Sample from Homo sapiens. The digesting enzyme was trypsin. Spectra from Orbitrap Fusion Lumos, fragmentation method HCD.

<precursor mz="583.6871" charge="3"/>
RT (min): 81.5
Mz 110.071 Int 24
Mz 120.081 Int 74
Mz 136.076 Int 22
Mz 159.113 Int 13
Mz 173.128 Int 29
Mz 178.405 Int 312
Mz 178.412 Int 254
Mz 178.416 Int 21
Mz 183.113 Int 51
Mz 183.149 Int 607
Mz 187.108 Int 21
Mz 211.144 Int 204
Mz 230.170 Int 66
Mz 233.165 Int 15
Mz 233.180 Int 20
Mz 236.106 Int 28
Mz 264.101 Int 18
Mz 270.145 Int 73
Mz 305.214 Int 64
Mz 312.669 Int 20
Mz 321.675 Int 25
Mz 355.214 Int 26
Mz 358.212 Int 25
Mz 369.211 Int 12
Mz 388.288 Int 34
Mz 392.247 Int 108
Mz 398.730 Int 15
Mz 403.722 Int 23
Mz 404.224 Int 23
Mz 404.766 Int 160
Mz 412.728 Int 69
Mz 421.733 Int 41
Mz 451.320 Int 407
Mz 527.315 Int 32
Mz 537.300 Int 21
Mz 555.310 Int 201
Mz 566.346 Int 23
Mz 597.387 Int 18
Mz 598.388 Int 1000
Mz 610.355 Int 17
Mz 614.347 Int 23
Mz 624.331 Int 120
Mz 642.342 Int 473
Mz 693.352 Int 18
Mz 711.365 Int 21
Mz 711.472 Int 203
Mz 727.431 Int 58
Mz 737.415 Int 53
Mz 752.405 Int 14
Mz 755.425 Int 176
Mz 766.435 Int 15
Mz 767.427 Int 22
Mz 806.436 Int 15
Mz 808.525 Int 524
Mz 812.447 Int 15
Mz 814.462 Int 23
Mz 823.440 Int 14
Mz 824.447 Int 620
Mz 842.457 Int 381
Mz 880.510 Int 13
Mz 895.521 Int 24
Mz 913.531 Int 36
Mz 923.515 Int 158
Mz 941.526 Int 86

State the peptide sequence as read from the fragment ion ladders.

The uncharged mass of the precursor at m/z 583.6871 (3+) is 1748.039 Da.

y ions read from the C-terminal end; the starting point is water plus a proton (19.018):
y1 451.320: +432.302 = K(+304.21)
y2 598.388: +147.068 = F
y3 711.472: +113.084 = L/I
y4 808.525: +97.053 = P
From the final y ion to the whole peptide (MH+): 940.52 = a gap, not read here

For the b series, read from the N-terminus and start from a proton (1.007):
b1 392.247: +391.240 = S with the terminal +304.21
b2 555.310: +163.063 = Y
b3 642.342: +87.032 = S
b4 755.425: +113.083 = L/I
b5 842.457: +87.032 = S
b6 941.526: +99.069 = V

For the matched peptide, (+304.21)-SYSISVPIFK(+304.21), the calculated mass is 1748.037 Da. The mass differences alone cannot distinguish L from I.

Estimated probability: 0.99
Assignments:
451.320 → y1
598.388 → y2
711.472 → y3
808.525 → y4
404.766 → y4^2+
392.247 → b1
555.310 → b2
642.342 → b3
755.425 → b4
842.457 → b5
941.526 → b6
537.300 → b2-H2O
624.331 → b3-H2O
737.415 → b4-H2O
824.447 → b5-H2O
923.515 → b6-H2O
527.315 → a2
614.347 → a3
727.431 → a4
814.462 → a5
913.531 → a6
159.113 → int. SV-CO
183.149 → int. PI-CO
187.108 → int. SV
211.144 → int. PI
358.212 → int. PIF
120.081 → F immonium
136.076 → Y immonium
305.214 → intact tag